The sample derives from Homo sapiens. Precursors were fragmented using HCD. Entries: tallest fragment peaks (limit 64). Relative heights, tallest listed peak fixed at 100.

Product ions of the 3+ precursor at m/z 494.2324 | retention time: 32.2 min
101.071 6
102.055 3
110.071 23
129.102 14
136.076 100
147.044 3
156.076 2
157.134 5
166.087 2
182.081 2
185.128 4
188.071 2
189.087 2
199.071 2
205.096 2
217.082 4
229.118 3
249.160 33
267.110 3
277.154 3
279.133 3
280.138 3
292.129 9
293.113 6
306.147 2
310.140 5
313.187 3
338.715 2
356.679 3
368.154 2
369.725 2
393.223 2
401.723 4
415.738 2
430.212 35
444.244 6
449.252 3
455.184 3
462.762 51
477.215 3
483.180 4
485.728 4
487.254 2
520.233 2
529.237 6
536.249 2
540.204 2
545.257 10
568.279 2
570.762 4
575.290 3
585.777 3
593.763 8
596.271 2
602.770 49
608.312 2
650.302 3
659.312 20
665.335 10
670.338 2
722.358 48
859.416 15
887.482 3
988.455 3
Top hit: YIDTEHGGSQARF
Conf.: firm, 99%
PTMs: none
Molecular formula: C64H93N19O22
Calculated monoisotopic mass: 1479.6743 Da
Explained intensity: 69%
Cleavages seen: 10 of 12
Stretches of unproven order: S9-Q10, A11-R12
Peak annotations: 101.071 immonium Q | 102.055 immonium E | 110.071 immonium H | 136.076 immonium Y | 166.087 y1 | 189.087 DT-28 internal | 199.071 DT-18 internal | 217.082 DT internal | 229.118 ID internal | 249.160 a2 | 267.110 EH internal | 277.154 b2 | 368.154 TEH internal | 393.223 y3 | 430.212 y8^2 | 483.180 DTEH internal | 485.728 y9-18^2 | 536.249 y10-18^2 | 545.257 y10^2 | 593.763 y11-18^2 | 602.770 y11^2 | 608.312 y5 | 650.302 y12-18^2 | 659.312 y12^2 | 665.335 y6 | 722.358 y7 | 859.416 y8 | 988.455 y9